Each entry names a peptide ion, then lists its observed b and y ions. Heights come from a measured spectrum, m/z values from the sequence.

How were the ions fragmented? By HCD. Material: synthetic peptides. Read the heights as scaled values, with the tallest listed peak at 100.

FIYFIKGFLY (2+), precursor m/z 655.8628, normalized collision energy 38
182.081 = 54 <y1>
261.160 = 100 <b2>
295.165 = 14 <y2>
424.223 = 65 <b3>
442.234 = 1 <y3>
499.255 = 1 <y4>
571.292 = 12 <b4>
627.350 = 68 <y5>
684.376 = 3 <b5>
740.434 = 22 <y6>
869.492 = 26 <b7>
887.503 = 12 <y7>
1016.560 = 4 <b8>
1050.566 = 10 <y8>

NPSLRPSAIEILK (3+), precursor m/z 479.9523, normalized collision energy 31
147.113 = 43 <y1>
212.103 = 8 <b2>
260.197 = 29 <y2>
308.207 = 13 <y5++>
373.281 = 18 <y3>
435.768 = 6 <y8++>
502.324 = 53 <y4>
513.819 = 14 <y9++>
533.288 = 3 <b10++>
570.361 = 29 <y10++>
613.877 = 100 <y11++>
615.408 = 24 <y5>
662.403 = 36 <y12++>
686.445 = 10 <y6>
773.477 = 6 <y7>
823.442 = 2 <b8>
870.529 = 6 <y8>
1065.569 = 7 <b10>
1178.653 = 3 <b11>

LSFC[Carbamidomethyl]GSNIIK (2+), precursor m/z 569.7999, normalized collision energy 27
147.113 = 15 <y1>
201.123 = 34 <b2>
260.197 = 11 <y2>
348.192 = 3 <b3>
373.281 = 2 <y3>
396.208 = 13 <y7++>
469.742 = 100 <y8++>
487.324 = 3 <y4>
508.222 = 4 <b4>
513.258 = 13 <y9++>
565.244 = 1 <b5>
574.356 = 7 <y5>
631.377 = 70 <y6>
652.276 = 1 <b6>
766.319 = 3 <b7>
791.408 = 78 <y7>
879.403 = 6 <b8>
938.476 = 66 <y8>
992.487 = 2 <b9>
1025.508 = 46 <y9>

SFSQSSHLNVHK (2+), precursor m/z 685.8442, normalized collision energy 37
147.113 = 66 <y1>
235.108 = 100 <b2>
284.172 = 69 <y2>
322.140 = 38 <b3>
383.240 = 31 <y3>
497.283 = 62 <y4>
610.367 = 41 <y5>
747.426 = 40 <y6>
834.458 = 33 <y7>
874.405 = 29 <b8>
921.490 = 71 <y8>
988.448 = 40 <b9>
1136.581 = 35 <y10>

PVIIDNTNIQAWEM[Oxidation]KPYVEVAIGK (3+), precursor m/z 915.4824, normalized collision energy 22
147.113 = 3 <y1>
197.128 = 100 <b2>
204.134 = 11 <y2>
310.213 = 76 <b3>
317.218 = 6 <y3>
388.255 = 9 <y4>
423.297 = 26 <b4>
538.324 = 23 <b5>
625.844 = 5 <y11++>
690.366 = 10 <y12++>
783.405 = 7 <y13++>
818.924 = 9 <y14++>
882.953 = 11 <y15++>
885.448 = 5 <b15++>
939.495 = 9 <y16++>
975.551 = 18 <y9>
996.517 = 9 <y17++>
1047.040 = 6 <y18++>
1104.062 = 24 <y19++>
1108.600 = 7 <b10>
1161.575 = 58 <y20++>
1179.637 = 6 <b11>
1218.117 = 55 <y21++>
1274.659 = 61 <y22++>

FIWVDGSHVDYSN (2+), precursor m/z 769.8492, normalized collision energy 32
133.061 = 70 <y1>
220.093 = 65 <y2>
261.160 = 100 <b2>
383.156 = 10 <y3>
447.239 = 59 <b3>
498.183 = 1 <y4>
546.307 = 11 <b4>
639.773 = 3 <y11++>
734.310 = 28 <y6>
805.388 = 1 <b7>
821.342 = 6 <y7>
878.364 = 43 <y8>
993.391 = 87 <y9>
1041.515 = 7 <b9>
1092.459 = 59 <y10>
1156.542 = 19 <b10>
1278.539 = 75 <y11>
1319.605 = 9 <b11>
1391.623 = 2 <y12>
1406.638 = 3 <b12>

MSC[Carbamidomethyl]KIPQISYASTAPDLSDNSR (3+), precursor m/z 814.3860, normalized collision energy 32
175.119 = 5 <y1>
219.080 = 3 <b2>
262.151 = 2 <y2>
346.172 = 1 <y6++>
376.194 = 17 <y3>
379.110 = 4 <b3>
423.204 = 5 <b7++>
452.212 = 17 <y8++>
479.746 = 2 <b8++>
487.731 = 2 <y9++>
491.221 = 3 <y4>
507.205 = 8 <b4>
523.262 = 3 <b9++>
578.253 = 12 <y5>
604.794 = 1 <b10++>
620.289 = 25 <b5>
640.312 = 4 <b11++>
691.337 = 38 <y6>
717.342 = 2 <b6>
734.352 = 1 <b13++>
806.364 = 13 <y7>
845.401 = 7 <b7>
903.417 = 100 <y8>
958.485 = 6 <b8>
974.454 = 19 <y9>
1045.517 = 4 <b9>
1075.501 = 11 <y10>
1162.533 = 17 <y11>
1208.580 = 1 <b10>
1233.571 = 8 <y12>
1279.617 = 1 <b11>
1366.649 = 1 <b12>
1396.634 = 3 <y13>
1483.666 = 3 <y14>
1538.734 = 1 <b14>

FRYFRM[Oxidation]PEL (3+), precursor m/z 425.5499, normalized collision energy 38
132.102 = 45 <y1>
234.124 = 1 <b3++>
304.177 = 9 <b2>
385.708 = 100 <b5++>
459.226 = 13 <b6++>
467.240 = 9 <b3>
614.309 = 8 <b4>
770.410 = 1 <b5>

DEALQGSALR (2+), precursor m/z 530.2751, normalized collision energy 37
175.119 = 15 <y1>
245.077 = 100 <b2>
288.203 = 4 <y2>
316.114 = 55 <b3>
316.180 = 1 <y6++>
359.240 = 4 <y3>
372.722 = 1 <y7++>
429.198 = 2 <b4>
446.272 = 6 <y4>
503.294 = 61 <y5>
631.352 = 66 <y6>
744.436 = 28 <y7>
815.473 = 22 <y8>

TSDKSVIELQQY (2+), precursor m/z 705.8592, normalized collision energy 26
182.081 = 27 <y1>
189.087 = 11 <b2>
304.114 = 4 <b3>
310.140 = 100 <y2>
366.200 = 1 <b7++>
430.722 = 23 <b8++>
432.209 = 12 <b4>
438.198 = 29 <y3>
487.264 = 32 <b9++>
519.241 = 9 <b5>
551.282 = 46 <y4>
551.293 = 46 <b10++>
615.322 = 37 <b11++>
618.309 = 40 <b6>
655.335 = 1 <y11++>
680.325 = 18 <y5>
731.393 = 89 <b7>
793.409 = 8 <y6>
860.436 = 87 <b8>
892.477 = 1 <y7>
973.520 = 64 <b9>
979.509 = 1 <y8>
1101.579 = 62 <b10>
1107.604 = 1 <y9>
1222.631 = 4 <y10>
1229.637 = 6 <b11>

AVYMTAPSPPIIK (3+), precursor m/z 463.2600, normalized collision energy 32
147.113 = 77 <y1>
171.113 = 77 <b2>
187.144 = 3 <y3++>
260.197 = 23 <y2>
284.197 = 12 <y5++>
334.176 = 13 <b3>
373.281 = 6 <y3>
376.239 = 24 <y7++>
470.334 = 38 <y4>
566.264 = 3 <b5>
567.386 = 100 <y5>
637.301 = 4 <b6>
654.419 = 22 <y6>
751.471 = 54 <y7>
822.508 = 9 <y8>
923.556 = 17 <y9>
1054.597 = 3 <y10>

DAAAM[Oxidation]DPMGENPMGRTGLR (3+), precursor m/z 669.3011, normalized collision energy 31
175.119 = 6 <y1>
187.071 = 16 <b2>
258.108 = 17 <b3>
329.146 = 6 <b4>
444.248 = 1 <y8++>
501.269 = 4 <y9++>
565.790 = 1 <y10++>
594.301 = 6 <y11++>
659.821 = 6 <y12++>
708.348 = 100 <y13++>
765.861 = 24 <y14++>
839.379 = 14 <y15++>
874.897 = 12 <y16++>
910.416 = 5 <y17++>

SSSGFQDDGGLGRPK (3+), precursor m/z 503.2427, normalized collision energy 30
147.113 = 9 <y1>
175.071 = 66 <b2>
244.166 = 26 <y2>
285.690 = 8 <y5++>
314.200 = 14 <y6++>
342.711 = 32 <y7++>
400.225 = 31 <y8++>
400.267 = 2 <y3>
457.288 = 67 <y4>
457.738 = 30 <y9++>
466.193 = 2 <b5>
521.767 = 49 <y10++>
570.372 = 17 <y5>
595.302 = 32 <y11++>
623.812 = 54 <y12++>
627.394 = 31 <y6>
667.328 = 100 <y13++>
684.415 = 77 <y7>
710.844 = 18 <y14++>
799.442 = 72 <y8>
914.469 = 59 <y9>
1042.528 = 17 <y10>